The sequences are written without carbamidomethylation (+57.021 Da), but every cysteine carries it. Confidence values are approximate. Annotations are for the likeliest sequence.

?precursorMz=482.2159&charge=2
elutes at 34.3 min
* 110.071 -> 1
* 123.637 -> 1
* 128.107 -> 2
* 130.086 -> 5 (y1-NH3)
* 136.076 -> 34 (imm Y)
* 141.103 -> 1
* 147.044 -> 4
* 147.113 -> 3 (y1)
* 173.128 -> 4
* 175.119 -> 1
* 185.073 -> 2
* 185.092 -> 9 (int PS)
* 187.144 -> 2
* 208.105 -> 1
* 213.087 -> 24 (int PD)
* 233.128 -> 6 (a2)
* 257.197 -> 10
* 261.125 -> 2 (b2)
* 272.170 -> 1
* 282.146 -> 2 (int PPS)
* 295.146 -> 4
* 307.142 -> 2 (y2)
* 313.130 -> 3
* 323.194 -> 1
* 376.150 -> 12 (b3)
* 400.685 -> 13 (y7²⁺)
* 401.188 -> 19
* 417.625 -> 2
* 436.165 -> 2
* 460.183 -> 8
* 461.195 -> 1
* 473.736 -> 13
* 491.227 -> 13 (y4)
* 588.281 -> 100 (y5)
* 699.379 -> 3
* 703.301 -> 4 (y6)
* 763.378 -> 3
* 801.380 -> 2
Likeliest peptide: YPDPPSCK
How sure: 0.99
Theoretical neutral mass: 962.4168 Da; Mass error: +0.5 ppm; Intensity explained: 71%; Protein: Dynein, axonemal, heavy chain 3, isoform D (Dnah3, Q9VZ77); Taxon: Drosophila melanogaster

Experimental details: organism=Drosophila melanogaster. Experimental condition: strain: w1118; material: sperm from seminal vesicles; time: 7 days old; medium: cornmeal medium. The peptides come from proteins digested with trypsin. Mass spectrometer used: Q Exactive.